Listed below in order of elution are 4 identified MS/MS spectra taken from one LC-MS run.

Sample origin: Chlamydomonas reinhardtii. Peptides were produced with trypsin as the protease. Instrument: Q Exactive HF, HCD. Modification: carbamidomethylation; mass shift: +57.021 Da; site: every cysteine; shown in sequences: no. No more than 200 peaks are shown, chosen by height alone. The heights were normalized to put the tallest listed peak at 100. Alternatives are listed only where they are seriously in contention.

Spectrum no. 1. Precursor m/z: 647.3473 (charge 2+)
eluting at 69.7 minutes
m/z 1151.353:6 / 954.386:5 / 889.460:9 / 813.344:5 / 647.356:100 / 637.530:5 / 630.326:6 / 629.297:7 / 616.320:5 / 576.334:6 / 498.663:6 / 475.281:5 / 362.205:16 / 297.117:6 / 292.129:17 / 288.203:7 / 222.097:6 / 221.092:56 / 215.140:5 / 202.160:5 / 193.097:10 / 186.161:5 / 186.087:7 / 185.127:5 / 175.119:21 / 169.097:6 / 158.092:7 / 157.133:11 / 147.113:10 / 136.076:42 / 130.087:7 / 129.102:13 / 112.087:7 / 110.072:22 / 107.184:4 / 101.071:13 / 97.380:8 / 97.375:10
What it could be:
#1 YGAIGQQTLSQK, confident, 99%
Mods: none
Theoretical neutral mass: 1292.6725 Da
Mass error: +5.9 ppm
Protein's organism: Chlamydomonas reinhardtii
Observed mass: 1292.680 Da
Fragment ions: 101.071 [imm Q], 129.102 [y1-H2O], 130.087 [y1-NH3], 136.076 [imm Y], 147.113 [y1], 157.133 [int(AI-CO)], 158.092 [int(GQ-CO)], 185.127 [int(AI)], 186.087 [int(GQ)], 193.097 [a2], 215.140 [int(TL)], 221.092 [b2], 222.097 [b2 M+1], 292.129 [b3], 362.205 [y3], 475.281 [y4], 576.334 [y5], 889.460 [y8]

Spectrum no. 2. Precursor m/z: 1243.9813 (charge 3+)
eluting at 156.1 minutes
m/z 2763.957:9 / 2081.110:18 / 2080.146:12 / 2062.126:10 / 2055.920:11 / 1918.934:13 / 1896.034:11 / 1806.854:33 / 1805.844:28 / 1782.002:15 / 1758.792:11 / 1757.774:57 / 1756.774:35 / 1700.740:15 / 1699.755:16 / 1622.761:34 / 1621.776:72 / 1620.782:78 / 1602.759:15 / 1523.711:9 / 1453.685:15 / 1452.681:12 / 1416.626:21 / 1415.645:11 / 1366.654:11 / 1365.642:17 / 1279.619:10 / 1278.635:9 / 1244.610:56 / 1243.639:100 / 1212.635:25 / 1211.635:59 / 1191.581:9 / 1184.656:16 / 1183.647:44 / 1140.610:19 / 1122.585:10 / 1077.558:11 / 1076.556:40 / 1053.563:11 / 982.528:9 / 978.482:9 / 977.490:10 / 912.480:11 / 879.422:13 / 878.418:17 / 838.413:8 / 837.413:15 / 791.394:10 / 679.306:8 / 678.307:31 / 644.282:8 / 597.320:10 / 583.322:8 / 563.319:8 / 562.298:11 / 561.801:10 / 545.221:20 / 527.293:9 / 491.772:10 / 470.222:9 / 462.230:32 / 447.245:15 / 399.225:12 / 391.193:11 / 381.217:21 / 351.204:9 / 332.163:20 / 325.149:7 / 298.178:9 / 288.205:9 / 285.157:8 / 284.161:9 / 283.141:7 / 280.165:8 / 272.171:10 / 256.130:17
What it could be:
#1 LRPESAVSAAASAPSLTSLLGQPASSSDVVSISEASER as its M+2 isotope, confident, 99%
Mods: none
Theoretical neutral mass: 3726.8912 Da
Protein's organism: Chlamydomonas reinhardtii
Observed mass: 3728.922 Da (M+2 peak)
Fragment ions: 256.130 [int(SAP)], 280.165 [int(PSL-H2O)], 283.141 [int(GQP)], 298.178 [int(PSL)], 391.193 [y3], 399.225 [int(PSLT)], 447.245 [b9-H2O^2], 462.230 [y4], 491.772 [b10^2], 527.293 [b11^2], 545.221 [int(PASSSD)], 561.801 [b12-H2O^2], 562.298 [b12-NH3^2], 583.322 [b5], 597.320 [b13-H2O^2], 678.307 [y6], 679.306 [y6 M+1], 791.394 [y7], 878.418 [y8], 879.422 [y8 M+1], 977.490 [y9], 982.528 [b10], 1053.563 [b11], 1076.556 [y10], 1077.558 [y10 M+1], 1122.585 [b12-H2O], 1140.610 [b12], 1183.647 [a13], 1184.656 [a13 M+1], 1191.581 [y11], 1211.635 [b13], 1212.635 [b13 M+1], 1278.635 [y12], 1365.642 [y13], 1366.654 [y13 M+1], 1452.681 [y14], 1453.685 [y14 M+1], 1523.711 [y15], 1602.759 [y16-H2O], 1620.782 [y16], 1621.776 [y16 M+1], 1805.844 [y18], 1806.854 [y18 M+1], 1918.934 [y19]

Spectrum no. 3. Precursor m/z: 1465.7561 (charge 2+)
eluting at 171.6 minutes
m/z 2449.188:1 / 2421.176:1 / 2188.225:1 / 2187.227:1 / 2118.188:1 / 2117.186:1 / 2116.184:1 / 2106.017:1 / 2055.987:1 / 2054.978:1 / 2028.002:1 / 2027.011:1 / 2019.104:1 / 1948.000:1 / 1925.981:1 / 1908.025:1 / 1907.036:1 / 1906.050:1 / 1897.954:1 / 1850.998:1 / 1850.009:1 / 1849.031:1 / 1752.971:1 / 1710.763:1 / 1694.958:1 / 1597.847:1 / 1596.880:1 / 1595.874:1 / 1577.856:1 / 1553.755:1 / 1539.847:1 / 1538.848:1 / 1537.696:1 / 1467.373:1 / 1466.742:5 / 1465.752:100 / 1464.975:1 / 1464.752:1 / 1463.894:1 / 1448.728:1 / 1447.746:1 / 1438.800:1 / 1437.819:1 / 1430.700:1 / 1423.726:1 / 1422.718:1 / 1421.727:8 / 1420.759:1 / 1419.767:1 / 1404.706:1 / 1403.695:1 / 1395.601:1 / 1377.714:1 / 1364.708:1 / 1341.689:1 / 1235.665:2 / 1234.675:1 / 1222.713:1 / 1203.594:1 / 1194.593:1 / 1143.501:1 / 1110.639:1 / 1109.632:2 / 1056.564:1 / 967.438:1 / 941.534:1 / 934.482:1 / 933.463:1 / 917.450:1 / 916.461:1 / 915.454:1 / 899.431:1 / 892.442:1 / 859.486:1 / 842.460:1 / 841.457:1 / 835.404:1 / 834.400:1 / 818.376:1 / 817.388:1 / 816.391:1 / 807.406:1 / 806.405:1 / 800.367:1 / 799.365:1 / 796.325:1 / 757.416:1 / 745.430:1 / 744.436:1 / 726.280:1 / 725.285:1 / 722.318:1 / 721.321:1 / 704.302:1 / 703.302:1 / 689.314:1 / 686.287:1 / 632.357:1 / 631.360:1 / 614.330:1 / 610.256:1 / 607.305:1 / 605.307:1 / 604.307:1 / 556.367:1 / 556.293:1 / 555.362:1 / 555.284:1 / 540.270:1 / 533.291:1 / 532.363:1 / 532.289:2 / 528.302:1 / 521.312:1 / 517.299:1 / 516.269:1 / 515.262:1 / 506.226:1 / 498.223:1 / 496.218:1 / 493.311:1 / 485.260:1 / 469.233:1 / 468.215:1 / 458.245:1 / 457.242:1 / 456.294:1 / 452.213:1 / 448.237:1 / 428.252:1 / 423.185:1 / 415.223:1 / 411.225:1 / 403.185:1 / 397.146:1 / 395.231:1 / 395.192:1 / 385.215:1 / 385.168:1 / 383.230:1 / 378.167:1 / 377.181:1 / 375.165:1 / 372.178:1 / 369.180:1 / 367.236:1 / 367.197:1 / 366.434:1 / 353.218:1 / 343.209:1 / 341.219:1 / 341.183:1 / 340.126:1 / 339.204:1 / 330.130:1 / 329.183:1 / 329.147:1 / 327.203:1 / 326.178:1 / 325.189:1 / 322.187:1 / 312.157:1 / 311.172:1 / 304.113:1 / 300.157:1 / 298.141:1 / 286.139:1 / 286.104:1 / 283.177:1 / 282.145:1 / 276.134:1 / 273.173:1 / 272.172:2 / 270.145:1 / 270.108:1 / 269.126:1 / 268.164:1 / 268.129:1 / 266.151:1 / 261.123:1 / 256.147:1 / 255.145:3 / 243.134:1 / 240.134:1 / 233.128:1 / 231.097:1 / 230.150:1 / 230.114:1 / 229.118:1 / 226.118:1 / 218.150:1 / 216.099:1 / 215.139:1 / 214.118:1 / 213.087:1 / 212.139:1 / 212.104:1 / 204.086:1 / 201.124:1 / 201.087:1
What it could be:
#1 QGGGGGVDDAPLGPGVGTGGTIPAAISDVLAPR as its M+1 isotope, probable, 90%
Mods: none
Theoretical neutral mass: 2928.4941 Da
Protein's organism: Chlamydomonas reinhardtii
Observed mass: 2929.498 Da (M+1 peak)
Fragment ions: 212.104 [int(GPG)], 214.118 [int(GGV)], 216.099 [int(GTG)], 240.134 [int(PAA)], 255.145 [y2-NH3], 256.147 [y2-NH3 M+1], 268.164 [int(PLG)], 272.172 [y2], 273.173 [y2 M+1], 311.172 [int(GPGV)], 325.189 [int(LGPG)], 326.178 [y3-NH3], 329.147 [int(GGVD)], 329.183 [int(GGTI)], 330.130 [int(VDD)], 339.204 [int(APLG)], 340.126 [b5-NH3], 343.209 [y3], 353.218 [int(IPAA)], 383.230 [int(TIPA)], 397.146 [b6-NH3], 415.223 [int(ISDV)], 456.294 [y4], 496.218 [b7-NH3], 521.312 [int(PLGPGV)], 555.362 [y5], 556.367 [y5 M+1], 610.256 [b8-H2O], 725.285 [b9-H2O], 757.416 [y7], 796.325 [b10-H2O], 941.534 [y9], 1109.632 [y11], 1110.639 [y11 M+1], 1222.713 [y12], 1420.759 [y15-NH3], 1437.819 [y15], 1538.848 [y16], 1539.847 [y16 M+1], 1577.856 [y17-H2O], 1595.874 [y17], 1596.880 [y17 M+1], 1694.958 [y18], 1849.031 [y20], 1906.050 [y21], 2019.104 [y22], 2116.184 [y23], 2117.186 [y23 M+1], 2118.188 [y23 M+2], 2187.227 [y24], 2188.225 [y24 M+1]

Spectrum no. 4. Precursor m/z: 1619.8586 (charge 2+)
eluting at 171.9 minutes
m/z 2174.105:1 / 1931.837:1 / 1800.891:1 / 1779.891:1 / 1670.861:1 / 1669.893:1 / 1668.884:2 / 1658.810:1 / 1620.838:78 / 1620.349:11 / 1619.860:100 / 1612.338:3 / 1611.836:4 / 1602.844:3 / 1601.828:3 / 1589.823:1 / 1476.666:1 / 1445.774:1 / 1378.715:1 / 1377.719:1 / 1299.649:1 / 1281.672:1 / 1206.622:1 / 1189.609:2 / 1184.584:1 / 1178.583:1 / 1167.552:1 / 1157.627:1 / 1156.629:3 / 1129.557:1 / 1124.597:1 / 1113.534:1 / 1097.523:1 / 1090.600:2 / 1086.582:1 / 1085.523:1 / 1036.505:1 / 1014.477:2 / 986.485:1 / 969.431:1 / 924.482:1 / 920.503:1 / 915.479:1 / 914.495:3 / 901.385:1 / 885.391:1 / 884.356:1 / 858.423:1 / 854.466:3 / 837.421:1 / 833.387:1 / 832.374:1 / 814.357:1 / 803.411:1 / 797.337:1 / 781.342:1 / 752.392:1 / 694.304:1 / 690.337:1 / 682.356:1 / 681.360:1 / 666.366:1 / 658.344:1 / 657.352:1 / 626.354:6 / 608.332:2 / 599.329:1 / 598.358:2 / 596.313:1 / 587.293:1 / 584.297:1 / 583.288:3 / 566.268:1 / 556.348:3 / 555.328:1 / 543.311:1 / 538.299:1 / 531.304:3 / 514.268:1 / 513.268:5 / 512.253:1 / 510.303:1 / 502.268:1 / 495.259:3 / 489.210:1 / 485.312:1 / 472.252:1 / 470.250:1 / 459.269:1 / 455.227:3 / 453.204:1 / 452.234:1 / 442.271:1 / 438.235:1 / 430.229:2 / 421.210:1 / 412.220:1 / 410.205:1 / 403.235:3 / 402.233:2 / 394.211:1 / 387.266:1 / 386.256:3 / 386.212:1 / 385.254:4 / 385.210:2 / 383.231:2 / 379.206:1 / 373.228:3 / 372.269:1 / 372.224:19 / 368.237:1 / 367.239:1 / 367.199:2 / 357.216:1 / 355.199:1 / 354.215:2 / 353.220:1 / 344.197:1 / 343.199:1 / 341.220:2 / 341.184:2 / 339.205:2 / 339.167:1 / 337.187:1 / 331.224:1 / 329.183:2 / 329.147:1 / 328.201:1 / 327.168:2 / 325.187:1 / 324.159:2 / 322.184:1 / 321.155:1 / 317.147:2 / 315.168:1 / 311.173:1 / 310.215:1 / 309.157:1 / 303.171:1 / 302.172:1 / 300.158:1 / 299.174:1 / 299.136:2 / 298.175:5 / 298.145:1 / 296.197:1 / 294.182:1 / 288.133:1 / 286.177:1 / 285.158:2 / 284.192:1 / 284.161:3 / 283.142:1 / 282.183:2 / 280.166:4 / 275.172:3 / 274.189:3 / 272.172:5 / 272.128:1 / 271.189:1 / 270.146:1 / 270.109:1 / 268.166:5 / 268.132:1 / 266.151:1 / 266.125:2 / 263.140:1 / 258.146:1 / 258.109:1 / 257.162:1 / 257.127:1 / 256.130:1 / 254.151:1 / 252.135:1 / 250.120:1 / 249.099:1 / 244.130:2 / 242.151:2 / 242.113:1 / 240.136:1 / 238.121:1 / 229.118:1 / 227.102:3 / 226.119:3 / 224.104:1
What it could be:
#1 PVTSQLIDSTGTVISAPTQQQCASLVALPAGK, probable, 90%
Mods: only the fixed ones
Theoretical neutral mass: 3237.6915 Da
Mass error: +3.4 ppm
Observed mass: 3237.703 Da
Fragment ions: 226.119 [int(PAG)], 238.121 [int(SAP-H2O)], 252.135 [int(APT-H2O)], 256.130 [int(SAP)], 257.162 [y3-H2O], 258.146 [y3-NH3], 270.146 [int(APT)], 275.172 [y3], 280.166 [b3-H2O], 282.183 [int(ALP)], 298.175 [b3], 299.136 [int(TSQ-H2O)], 309.157 [int(PTQ-H2O)], 311.173 [int(SQL-H2O)], 317.147 [int(TSQ)], 327.168 [int(PTQ)], 329.183 [int(SQL)], 339.205 [int(LPAG)], 353.220 [int(ALPA)], 354.215 [y4-H2O], 355.199 [y4-NH3], 357.216 [a4], 367.199 [b4-H2O], 372.224 [y4], 373.228 [y4 M+1], 385.210 [b4], 386.212 [b4 M+1], 430.229 [int(TSQL)], 442.271 [int(SQLI)], 455.227 [int(PTQQ)], 485.312 [y5], 495.259 [b5-H2O], 513.268 [b5], 514.268 [b5 M+1], 556.348 [y6], 583.288 [int(PTQQQ)], 598.358 [a6], 626.354 [b6], 854.466 [b8], 924.482 [b9-NH3], 1281.672 [b13-H2O], 1619.860 [prec^2], 1620.349 [prec^2 M+1], 1668.884 [y16], 1669.893 [y16 M+1]